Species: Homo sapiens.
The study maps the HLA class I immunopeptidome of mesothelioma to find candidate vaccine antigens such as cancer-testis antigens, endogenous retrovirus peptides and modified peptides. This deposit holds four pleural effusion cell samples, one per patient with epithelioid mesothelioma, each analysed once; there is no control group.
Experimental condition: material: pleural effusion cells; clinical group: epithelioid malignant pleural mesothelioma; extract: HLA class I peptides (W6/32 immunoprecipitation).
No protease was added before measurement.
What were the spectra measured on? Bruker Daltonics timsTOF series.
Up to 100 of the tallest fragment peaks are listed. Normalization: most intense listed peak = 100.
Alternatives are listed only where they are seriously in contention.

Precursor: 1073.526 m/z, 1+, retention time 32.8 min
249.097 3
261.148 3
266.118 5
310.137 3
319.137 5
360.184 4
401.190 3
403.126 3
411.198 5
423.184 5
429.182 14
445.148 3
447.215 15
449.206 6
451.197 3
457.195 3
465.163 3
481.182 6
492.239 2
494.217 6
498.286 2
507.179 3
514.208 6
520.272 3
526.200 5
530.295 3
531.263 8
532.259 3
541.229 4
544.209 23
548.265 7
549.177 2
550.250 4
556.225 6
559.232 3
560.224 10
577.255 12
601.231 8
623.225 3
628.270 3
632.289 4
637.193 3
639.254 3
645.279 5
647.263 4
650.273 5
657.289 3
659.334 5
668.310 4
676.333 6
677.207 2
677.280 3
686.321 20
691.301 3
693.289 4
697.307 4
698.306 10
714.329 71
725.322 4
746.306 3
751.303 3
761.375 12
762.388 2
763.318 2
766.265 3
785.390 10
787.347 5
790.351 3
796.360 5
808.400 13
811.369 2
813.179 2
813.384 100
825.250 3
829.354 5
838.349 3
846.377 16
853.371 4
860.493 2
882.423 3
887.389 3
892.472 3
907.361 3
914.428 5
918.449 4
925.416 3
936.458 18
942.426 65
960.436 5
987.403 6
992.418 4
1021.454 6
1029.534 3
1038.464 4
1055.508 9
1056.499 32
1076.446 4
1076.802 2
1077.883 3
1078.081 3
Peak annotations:
261.15,y2
266.12,b2
401.19,a3
429.18,b3
449.21,int(YDGL)
526.20,b4-18
544.21,b4
601.23,b5
686.32,a6
714.33,b6
785.39,a7
796.36,b7-17
808.40,y7
813.38,b7
914.43,a8
918.45,y8-18
925.42,b8-17
936.46,y8
942.43,b8
1055.51,parent-18
1056.50,parent-17
Leading candidate: HQYDGLVEL 0.99
Formula: C48H72N12O16
Calculated monoisotopic mass: 1072.5189 Da
Bond coverage: 8 of 8
From protein: Sarcoplasmic/endoplasmic reticulum calcium ATPase 2 (ATP2A2, P16615)
Species: Homo sapiens
Neutral mass: 1072.519 Da
Order not shown by the fragments: none